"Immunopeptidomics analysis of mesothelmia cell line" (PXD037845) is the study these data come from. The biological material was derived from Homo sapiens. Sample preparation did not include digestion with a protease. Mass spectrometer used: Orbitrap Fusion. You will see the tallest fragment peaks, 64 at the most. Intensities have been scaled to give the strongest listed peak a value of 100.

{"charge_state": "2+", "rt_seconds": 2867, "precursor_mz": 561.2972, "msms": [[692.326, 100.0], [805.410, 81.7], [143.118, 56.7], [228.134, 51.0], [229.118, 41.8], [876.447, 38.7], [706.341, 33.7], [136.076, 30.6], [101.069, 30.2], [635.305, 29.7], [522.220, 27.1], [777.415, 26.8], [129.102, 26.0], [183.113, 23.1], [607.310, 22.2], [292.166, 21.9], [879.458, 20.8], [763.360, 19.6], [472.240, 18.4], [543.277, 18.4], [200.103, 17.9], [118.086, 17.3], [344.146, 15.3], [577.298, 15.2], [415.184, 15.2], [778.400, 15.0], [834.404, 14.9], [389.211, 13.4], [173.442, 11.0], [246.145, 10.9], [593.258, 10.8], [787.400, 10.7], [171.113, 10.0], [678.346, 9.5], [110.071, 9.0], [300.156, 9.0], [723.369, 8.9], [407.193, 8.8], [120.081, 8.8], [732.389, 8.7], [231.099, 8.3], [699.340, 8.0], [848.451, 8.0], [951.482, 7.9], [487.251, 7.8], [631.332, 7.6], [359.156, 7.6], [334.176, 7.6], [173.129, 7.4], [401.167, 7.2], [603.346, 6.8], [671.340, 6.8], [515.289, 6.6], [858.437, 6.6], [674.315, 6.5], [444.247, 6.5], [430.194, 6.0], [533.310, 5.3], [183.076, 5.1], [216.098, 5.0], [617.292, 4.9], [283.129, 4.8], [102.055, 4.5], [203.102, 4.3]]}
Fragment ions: 692.326 is b6, 805.410 is b7, 143.118 is a2, 228.134 is y2-H2O, 229.118 is y2-NH3, 876.447 is b8, 136.076 is immonium Y, 522.220 is internal-YKDD, 777.415 is a7, 292.166 is internal-YK, 472.240 is internal-KDDI, 200.103 is internal-AQ, 118.086 is y1, 344.146 is internal-DDI, 577.298 is b5, 415.184 is internal-DDIA, 246.145 is y2, 787.400 is b7-H2O, 171.113 is b2, 300.156 is y3-NH3, 407.193 is internal-YKD, 848.451 is a8, 951.482 is y8, 359.156 is internal-KDD, 334.176 is b3, 858.437 is b8-H2O, 674.315 is b6-H2O
Match: GIYKDDIAQV
Estimated confidence: confident
Chemical formula: C50H80N12O17; Monoisotopic mass: 1120.5764 Da; Precursor error: +3.0 ppm; Matched intensity: 60%; Observed mass: 1120.580 Da